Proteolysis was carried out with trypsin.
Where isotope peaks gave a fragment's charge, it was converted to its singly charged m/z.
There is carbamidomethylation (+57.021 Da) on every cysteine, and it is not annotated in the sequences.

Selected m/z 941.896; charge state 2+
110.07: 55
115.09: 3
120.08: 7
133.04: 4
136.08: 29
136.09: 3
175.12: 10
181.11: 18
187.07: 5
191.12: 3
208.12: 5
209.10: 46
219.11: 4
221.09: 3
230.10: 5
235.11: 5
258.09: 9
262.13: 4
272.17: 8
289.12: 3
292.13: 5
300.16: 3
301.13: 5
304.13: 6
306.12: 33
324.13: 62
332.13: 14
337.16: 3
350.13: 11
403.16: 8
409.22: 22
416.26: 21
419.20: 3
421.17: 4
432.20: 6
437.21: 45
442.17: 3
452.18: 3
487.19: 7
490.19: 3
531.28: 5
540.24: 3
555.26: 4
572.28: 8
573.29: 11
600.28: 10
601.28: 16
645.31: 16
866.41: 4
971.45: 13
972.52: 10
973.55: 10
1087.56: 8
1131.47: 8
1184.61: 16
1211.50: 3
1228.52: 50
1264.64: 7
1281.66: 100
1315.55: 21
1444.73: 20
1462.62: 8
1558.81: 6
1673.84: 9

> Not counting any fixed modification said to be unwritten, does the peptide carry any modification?
Negative.

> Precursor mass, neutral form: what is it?
Using (m/z − 1.00728) × 2, the mass is 1881.777 Da.

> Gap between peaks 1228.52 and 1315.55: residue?
The observed gap, 87.03, agrees with the residue mass of serine (S), 87.03.

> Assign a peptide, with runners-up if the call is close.
#1 EGYAFSPCPNDNVCPR, 0.99

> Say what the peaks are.
175.12,y1
272.17,y2
432.20,y3
645.31,y5
971.45,y8
1131.47,y9
1228.52,y10
1315.55,y11
1462.62,y12
187.07,b2
350.13,b3
421.17,b4
1211.50,y10-NH3
332.13,b3-H2O
403.16,b4-H2O
292.13,GYA internal
540.24,PNDNV internal
120.08,F immonium
133.04,C(cam) immonium
136.08,Y immonium

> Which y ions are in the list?
y1, y2, y3, y5, y8, y9, y10, y11 and y12.

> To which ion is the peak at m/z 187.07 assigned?
m/z 187.07 is identified as b2, representing the first 2 residues (EG), charge 1+.